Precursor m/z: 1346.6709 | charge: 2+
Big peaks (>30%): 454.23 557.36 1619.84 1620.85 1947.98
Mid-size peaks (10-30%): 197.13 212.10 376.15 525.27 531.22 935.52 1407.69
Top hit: GDTAGFPVAADAPNTQMLSGFSPSLLK [tentative, 60%]
Matched peaks:
197.13,int PV
212.10,int PN
454.23,int PVAAD
525.27,int PVAADA
531.22,b6-H2O
557.36,y5
935.52,y9
1619.84,y15
1620.85,y15+i
1947.98,y19

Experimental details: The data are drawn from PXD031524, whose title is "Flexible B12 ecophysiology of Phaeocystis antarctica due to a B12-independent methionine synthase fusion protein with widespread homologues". Organism(s): Phaeocystis antarctica. Tryptic digests of culture proteins; trap and C18 reverse-phase nano-LC (140 min gradient) on a Q Exactive Orbitrap, data-dependent top-10 MS2, label-free. Digestion enzyme: trypsin. The measurements were made on Q Exactive.